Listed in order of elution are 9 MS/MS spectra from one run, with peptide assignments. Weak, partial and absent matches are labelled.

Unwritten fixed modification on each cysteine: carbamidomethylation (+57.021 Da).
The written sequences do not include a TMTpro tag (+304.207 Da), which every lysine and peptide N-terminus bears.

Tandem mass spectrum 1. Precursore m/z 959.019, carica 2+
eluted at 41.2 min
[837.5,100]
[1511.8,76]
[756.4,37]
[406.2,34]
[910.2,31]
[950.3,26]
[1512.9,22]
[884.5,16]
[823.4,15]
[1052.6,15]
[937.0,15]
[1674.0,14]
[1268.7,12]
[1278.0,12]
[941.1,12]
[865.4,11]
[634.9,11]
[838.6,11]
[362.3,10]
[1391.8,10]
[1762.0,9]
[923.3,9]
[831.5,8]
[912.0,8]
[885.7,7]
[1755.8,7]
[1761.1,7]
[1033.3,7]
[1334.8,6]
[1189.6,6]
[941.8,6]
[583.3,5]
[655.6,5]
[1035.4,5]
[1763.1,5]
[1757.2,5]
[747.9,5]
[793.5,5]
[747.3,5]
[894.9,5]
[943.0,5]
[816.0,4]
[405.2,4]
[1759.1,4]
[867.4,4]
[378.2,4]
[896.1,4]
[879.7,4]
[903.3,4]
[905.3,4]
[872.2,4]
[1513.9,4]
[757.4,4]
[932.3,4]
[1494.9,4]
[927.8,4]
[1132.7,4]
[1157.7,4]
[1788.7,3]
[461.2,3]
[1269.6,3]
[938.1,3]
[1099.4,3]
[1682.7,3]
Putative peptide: TPPQRPAPQGGPGQPQ
Posterior probability: 0.99
Explained peaks:
378.2,a1
406.2,b1
583.3,y6
756.4,y15++
837.5,b14++
865.4,y9
867.4,b5-NH3
884.5,b5
950.3,precursor-H2O++
1052.6,b7
1132.7,b8-NH3
1189.6,y12
1334.8,b10
1391.8,b11
1511.8,y15
1512.9,y15 isotope
1674.0,b14

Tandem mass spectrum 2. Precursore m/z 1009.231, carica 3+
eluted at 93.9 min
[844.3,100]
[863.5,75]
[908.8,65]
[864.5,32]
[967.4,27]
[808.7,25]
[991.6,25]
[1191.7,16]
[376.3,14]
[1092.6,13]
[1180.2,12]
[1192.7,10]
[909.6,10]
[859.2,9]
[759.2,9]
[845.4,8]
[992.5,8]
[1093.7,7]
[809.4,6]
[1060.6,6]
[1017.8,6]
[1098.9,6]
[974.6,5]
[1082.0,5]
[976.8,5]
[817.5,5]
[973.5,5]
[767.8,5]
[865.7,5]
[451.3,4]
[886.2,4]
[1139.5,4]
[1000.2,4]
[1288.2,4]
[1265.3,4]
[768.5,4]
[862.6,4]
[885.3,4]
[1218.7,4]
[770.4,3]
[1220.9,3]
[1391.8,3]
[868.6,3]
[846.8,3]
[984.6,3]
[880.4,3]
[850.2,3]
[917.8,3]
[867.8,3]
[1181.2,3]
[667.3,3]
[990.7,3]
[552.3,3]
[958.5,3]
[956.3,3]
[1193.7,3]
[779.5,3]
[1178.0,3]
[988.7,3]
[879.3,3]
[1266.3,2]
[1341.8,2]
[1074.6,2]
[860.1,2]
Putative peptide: APGLSTTGASASQTVTVVTQPVDTK isolated at M+1
Posterior probability: 0.98
Explained peaks:
376.3,b1
451.3,y1
552.3,y2
667.3,y3
759.2,b14-H2O++
808.7,b15-H2O++
817.5,b15++
859.2,b16-H2O++
863.5,y5
864.5,y5 isotope
908.8,b17-H2O++
967.4,b18++
991.6,y6
992.5,y6 isotope
1060.6,b9
1092.6,y7
1093.7,y7 isotope
1191.7,y8
1192.7,y8 isotope
1218.7,b11
1391.8,y10

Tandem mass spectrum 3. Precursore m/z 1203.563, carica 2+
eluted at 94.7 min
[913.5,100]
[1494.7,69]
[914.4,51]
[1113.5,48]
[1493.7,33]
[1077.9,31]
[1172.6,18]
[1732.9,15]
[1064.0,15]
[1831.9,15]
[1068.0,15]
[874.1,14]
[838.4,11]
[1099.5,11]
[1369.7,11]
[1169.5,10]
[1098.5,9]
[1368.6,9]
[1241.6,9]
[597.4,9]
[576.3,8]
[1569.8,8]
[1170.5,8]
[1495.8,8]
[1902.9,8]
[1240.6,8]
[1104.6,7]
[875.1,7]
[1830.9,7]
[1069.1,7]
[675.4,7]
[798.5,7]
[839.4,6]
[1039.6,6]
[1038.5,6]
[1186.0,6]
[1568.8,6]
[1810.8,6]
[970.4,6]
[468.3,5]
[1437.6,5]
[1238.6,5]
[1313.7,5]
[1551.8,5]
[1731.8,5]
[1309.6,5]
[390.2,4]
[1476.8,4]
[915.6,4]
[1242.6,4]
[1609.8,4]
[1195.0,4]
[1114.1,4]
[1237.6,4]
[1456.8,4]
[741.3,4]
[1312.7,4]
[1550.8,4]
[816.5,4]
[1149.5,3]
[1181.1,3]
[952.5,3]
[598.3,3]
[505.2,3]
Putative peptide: YEGSGDGGAAAQSLYVAN(deam)HAY
Posterior probability: 0.90
Explained peaks:
390.2,y3
468.3,b1
505.2,y4
576.3,y5
597.4,b2
598.3,b2 isotope
675.4,y6
741.3,b4
798.5,b5
838.4,y7
839.4,y7 isotope
913.5,b6
914.4,b6 isotope
952.5,b7-H2O
970.4,b7
1038.5,y9
1077.9,b19++
1098.5,b9
1113.5,b20++
1149.5,y10-NH3
1169.5,b10
1170.5,b10 isotope
1237.6,y11
1240.6,b11
1368.6,b12
1437.6,b13-H2O
1476.8,y15-NH3
1493.7,y15
1550.8,b14-H2O
1551.8,b14-NH3
1568.8,b14
1731.8,b15
1830.9,b16

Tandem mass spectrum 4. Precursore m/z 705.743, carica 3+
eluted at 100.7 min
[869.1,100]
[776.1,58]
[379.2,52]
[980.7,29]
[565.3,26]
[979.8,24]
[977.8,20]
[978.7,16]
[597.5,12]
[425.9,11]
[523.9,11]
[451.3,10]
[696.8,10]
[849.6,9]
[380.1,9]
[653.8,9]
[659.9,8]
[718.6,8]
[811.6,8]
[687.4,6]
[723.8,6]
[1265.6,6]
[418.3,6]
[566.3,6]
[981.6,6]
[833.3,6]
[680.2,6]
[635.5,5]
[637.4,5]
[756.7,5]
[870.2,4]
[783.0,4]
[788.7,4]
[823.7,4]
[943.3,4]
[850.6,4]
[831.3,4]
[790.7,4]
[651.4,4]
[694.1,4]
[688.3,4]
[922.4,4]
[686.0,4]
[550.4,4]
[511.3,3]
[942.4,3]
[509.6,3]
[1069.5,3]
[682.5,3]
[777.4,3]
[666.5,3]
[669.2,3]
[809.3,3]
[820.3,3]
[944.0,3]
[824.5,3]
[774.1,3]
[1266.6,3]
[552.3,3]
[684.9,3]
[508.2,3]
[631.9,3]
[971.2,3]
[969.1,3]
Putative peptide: IKPVFIEDAN(deam)FGR
Posterior probability: 0.99
Explained peaks:
379.2,y3
380.1,y3 isotope
418.3,b1
425.9,b2++
523.9,b4++
565.3,y5
566.3,y5 isotope
597.5,b5++
653.8,b6++
680.2,y6
718.6,b7++
776.1,b8++
809.3,y7
811.6,b9++
849.6,y12++
869.1,b10++
922.4,y8
971.2,b12++
1069.5,y9
1265.6,y11
1266.6,y11 isotope

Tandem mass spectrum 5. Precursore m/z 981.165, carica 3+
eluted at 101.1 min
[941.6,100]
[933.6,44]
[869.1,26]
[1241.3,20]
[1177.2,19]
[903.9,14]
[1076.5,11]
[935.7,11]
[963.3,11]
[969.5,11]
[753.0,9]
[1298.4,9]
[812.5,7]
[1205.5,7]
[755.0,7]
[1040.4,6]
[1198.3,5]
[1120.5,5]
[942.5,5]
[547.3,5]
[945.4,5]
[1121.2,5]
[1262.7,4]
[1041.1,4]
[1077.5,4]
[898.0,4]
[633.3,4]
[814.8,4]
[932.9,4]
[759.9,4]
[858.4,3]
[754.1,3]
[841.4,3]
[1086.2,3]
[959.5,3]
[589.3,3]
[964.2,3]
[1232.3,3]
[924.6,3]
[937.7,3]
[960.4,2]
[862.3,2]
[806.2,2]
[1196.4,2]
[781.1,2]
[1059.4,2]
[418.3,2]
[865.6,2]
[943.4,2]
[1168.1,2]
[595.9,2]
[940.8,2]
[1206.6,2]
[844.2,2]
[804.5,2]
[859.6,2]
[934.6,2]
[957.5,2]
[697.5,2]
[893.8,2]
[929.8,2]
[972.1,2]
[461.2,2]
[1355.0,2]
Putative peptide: LEGGKGDQDDLEVN(deam)CLQNNLT
Posterior probability: 0.98
Explained peaks:
418.3,b1
461.2,y4
589.3,y5
812.5,b10++
862.3,y7
869.1,b11++
933.6,b12++
959.5,y8-H2O
1059.4,y9-NH3
1076.5,y9
1077.5,y9 isotope
1177.2,b16++
1198.3,y19++
1205.5,y10
1206.6,y10 isotope
1241.3,b17++
1262.7,y20++
1298.4,b18++

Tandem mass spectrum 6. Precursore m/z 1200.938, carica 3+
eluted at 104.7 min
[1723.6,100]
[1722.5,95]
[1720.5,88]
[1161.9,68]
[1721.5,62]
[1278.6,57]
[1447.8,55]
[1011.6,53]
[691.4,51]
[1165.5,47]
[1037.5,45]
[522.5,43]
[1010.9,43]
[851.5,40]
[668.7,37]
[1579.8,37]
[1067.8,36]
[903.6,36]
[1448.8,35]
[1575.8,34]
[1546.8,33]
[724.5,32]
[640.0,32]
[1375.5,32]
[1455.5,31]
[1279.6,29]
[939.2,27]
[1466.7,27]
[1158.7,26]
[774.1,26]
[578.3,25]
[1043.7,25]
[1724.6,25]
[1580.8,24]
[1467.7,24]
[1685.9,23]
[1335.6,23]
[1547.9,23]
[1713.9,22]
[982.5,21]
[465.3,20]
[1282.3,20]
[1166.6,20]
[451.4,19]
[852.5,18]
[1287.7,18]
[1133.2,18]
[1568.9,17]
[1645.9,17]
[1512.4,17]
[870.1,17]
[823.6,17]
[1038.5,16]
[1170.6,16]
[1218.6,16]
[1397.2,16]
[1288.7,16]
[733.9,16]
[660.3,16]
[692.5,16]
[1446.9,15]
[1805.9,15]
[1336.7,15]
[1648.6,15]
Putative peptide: CILCGEQLGMLGSACVVCEDCKK isolated at M+1
Posterior probability: 0.60
Also possible: CILCGEQ(deam)LGMLGSACVVCEDCKK, 0.10
The extra dalton could be deamidation or an isotope peak.
Explained peaks under the best match:
451.4,y1
465.3,b1
522.5,y3++
578.3,b2
640.0,b8++
691.4,b3
692.5,b3 isotope
724.5,y6++
733.9,b10++
774.1,y7++
823.6,y8++
851.5,b4
852.5,b4 isotope
903.6,y9++
939.2,y10++
982.5,y11++
1010.9,y12++
1037.5,b6
1038.5,b6 isotope
1043.7,y3
1067.8,y13++
1133.2,y14++
1158.7,y4
1161.9,y15++
1165.5,b7
1166.6,b7 isotope
1278.6,b8
1279.6,b8 isotope
1282.3,y17++
1287.7,y5
1288.7,y5 isotope
1335.6,b9
1336.7,b9 isotope
1375.5,y19++
1447.8,y6
1448.8,y6 isotope
1455.5,y20++
1466.7,b10
1467.7,b10 isotope
1546.8,y7
1547.9,y7 isotope
1579.8,b11
1580.8,b11 isotope
1645.9,y8
1805.9,y9

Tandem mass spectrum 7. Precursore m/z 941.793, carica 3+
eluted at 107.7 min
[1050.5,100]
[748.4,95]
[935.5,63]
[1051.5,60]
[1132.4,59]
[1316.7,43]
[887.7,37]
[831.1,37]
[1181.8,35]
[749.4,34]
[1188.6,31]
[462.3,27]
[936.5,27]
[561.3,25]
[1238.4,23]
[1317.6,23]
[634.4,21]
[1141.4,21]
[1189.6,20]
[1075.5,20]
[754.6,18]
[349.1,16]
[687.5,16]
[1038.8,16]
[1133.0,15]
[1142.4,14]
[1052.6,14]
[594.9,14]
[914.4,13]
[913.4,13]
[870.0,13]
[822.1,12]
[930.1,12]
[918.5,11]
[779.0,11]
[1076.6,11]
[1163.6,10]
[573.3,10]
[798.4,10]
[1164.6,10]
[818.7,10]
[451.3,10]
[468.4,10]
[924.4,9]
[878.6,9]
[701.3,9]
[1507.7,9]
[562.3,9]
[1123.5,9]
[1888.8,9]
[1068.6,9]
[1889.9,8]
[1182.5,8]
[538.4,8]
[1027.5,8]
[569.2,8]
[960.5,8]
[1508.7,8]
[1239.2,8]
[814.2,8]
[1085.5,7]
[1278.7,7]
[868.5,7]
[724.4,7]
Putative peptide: TDLNPDN(deam)LQGGDDLDPNYVLSSR
Posterior probability: 0.95
Explained peaks:
349.1,y3
462.3,y4
468.4,y8++
538.4,b7++
561.3,y5
562.3,y5 isotope
594.9,b8++
634.4,b3
687.5,b10++
724.4,y6
748.4,b4
749.4,b4 isotope
754.6,y14++
818.7,y15++
822.1,b13-H2O++
831.1,b13++
878.6,b14-H2O++
887.7,b14++
918.5,y8-NH3
935.5,y8
936.5,y8 isotope
960.5,b6
1038.8,y19++
1050.5,y9
1051.5,y9 isotope
1075.5,b7
1076.6,b7 isotope
1132.4,b18++
1163.6,y10
1181.8,b19++
1188.6,b8
1189.6,b8 isotope
1238.4,b20++
1278.7,y11
1316.7,b9
1317.6,b9 isotope
1507.7,y14
1508.7,y14 isotope
1888.8,b15
1889.9,b15 isotope

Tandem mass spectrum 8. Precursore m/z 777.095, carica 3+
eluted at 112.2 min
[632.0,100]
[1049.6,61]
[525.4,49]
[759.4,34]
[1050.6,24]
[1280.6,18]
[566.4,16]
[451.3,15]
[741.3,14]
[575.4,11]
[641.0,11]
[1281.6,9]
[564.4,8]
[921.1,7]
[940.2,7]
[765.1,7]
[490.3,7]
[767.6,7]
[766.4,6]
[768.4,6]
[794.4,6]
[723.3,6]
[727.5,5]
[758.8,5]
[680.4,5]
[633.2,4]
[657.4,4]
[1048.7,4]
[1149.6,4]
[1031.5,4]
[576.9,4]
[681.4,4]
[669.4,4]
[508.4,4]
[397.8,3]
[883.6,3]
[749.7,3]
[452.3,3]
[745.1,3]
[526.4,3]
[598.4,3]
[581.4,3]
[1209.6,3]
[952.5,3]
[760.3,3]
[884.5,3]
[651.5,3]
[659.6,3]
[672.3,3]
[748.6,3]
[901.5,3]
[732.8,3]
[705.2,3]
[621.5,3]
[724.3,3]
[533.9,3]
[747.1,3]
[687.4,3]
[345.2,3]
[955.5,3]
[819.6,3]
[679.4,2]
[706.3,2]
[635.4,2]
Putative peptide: NDFIGQSTIPWN(deam)SLK
Posterior probability: 0.98
Explained peaks:
451.3,y1
452.3,y1 isotope
564.4,y2
575.4,b8-H2O++
632.0,b9-H2O++
641.0,b9++
651.5,y3
759.4,y11-H2O++
766.4,y4
794.4,b4
952.5,y5
1031.5,y6-H2O
1049.6,y6
1050.6,y6 isotope
1149.6,b8-H2O
1280.6,b9
1281.6,b9 isotope

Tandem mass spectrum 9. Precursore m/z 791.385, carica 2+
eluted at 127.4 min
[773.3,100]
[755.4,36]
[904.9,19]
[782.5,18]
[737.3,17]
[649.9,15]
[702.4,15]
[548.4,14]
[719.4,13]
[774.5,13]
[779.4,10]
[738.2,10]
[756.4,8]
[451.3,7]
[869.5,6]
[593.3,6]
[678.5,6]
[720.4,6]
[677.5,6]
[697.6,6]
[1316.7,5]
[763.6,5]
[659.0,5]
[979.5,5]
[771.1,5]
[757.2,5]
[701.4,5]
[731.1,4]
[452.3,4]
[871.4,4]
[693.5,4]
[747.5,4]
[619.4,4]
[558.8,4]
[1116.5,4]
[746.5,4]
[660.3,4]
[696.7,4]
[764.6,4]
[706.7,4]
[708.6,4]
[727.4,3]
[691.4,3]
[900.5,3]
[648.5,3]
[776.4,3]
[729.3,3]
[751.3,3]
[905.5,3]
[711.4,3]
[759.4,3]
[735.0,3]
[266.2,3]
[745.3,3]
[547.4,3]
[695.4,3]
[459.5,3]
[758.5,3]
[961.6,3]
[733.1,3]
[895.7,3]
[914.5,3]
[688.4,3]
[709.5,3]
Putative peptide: FADIYMASLSC
Posterior probability: 0.65
Explained peaks:
266.2,y2
782.5,precursor-H2O++
914.5,b5
1116.5,b7
1316.7,b9

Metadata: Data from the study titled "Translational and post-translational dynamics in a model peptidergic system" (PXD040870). Sample: Rattus norvegicus. Sample conditions: strain: Sprague Dawley; material: supraoptic nucleus (neuronal cell bodies); group: treatments mixed within TMT plex: control and 48 h water deprivation; fraction: 13. The proteins had been digested by trypsin. Spectra were recorded on Orbitrap Fusion Lumos using CID fragmentation. Fragment masses are of low resolution, good to about 0.5 m/z.